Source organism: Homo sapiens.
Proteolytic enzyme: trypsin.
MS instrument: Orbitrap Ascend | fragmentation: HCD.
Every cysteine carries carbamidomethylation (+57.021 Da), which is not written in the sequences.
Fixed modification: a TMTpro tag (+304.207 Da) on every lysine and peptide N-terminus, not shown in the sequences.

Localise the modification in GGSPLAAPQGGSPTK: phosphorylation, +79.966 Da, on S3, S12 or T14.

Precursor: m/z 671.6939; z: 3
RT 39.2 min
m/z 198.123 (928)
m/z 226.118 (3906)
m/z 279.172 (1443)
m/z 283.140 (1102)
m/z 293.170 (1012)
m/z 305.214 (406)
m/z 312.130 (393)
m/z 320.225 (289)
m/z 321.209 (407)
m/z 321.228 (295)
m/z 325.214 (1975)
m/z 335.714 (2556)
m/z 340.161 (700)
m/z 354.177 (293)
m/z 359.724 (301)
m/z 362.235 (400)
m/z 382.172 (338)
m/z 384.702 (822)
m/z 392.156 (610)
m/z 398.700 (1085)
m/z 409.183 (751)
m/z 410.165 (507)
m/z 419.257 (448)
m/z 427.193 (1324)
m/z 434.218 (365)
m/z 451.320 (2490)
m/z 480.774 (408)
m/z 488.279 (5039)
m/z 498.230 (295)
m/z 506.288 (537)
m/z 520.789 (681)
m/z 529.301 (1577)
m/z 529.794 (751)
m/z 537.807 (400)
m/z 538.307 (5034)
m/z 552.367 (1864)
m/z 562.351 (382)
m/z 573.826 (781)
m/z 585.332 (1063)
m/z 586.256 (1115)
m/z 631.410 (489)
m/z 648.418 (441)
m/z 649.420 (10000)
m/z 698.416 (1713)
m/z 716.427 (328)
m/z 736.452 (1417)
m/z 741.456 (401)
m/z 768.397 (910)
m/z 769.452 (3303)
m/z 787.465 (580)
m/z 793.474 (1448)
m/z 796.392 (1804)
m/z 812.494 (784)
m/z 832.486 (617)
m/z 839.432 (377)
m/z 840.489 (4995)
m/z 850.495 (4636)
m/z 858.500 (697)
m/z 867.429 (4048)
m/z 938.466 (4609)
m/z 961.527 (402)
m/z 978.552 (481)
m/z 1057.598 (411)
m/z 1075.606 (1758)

The signal assigned to y8 2+ at 538.307, y6 at 850.495 and b7 at 938.466 is compatible with S3 and not with S12. Putting the modification on S3 matches y8 2+ at 538.307, y3 at 649.420 and y6 at 850.495; putting it on T14 does not. Localized to S3: GGS(ph)PLAAPQGGSPTK.

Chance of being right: 0.99
Peaks accounted for: 649.420 = y3; 488.279 = b3-H3PO4; 538.307 = y8 2+; 840.489 = b7-H3PO4; 850.495 = y6; 938.466 = b7; 867.429 = b6; 226.118 = int(PQ); 769.452 = b6-H3PO4; 451.320 = y1; 325.214 = y3 2+; 552.367 = y2; 796.392 = b5; 1075.606 = y8; 698.416 = b5-H3PO4; 529.301 = y8-H2O 2+; 793.474 = y5; 736.452 = y4; 427.193 = int(PQGGS); 586.256 = b3; 283.140 = int(PQG); 585.332 = b4-H3PO4; 198.123 = int(PQ-CO); 768.397 = a5; 573.826 = y9 2+; 529.794 = y8-NH3 2+; 340.161 = int(PQGG); 832.486 = y6-H2O; 631.410 = y3-H2O; 978.552 = y7; 419.257 = b2; 1057.598 = y8-H2O; 480.774 = y7-H2O 2+; 305.214 = intact tag; 961.527 = y7-NH3; 362.235 = b1; 839.432 = a6; 359.724 = y4-H2O 2+; 354.177 = int(APQG)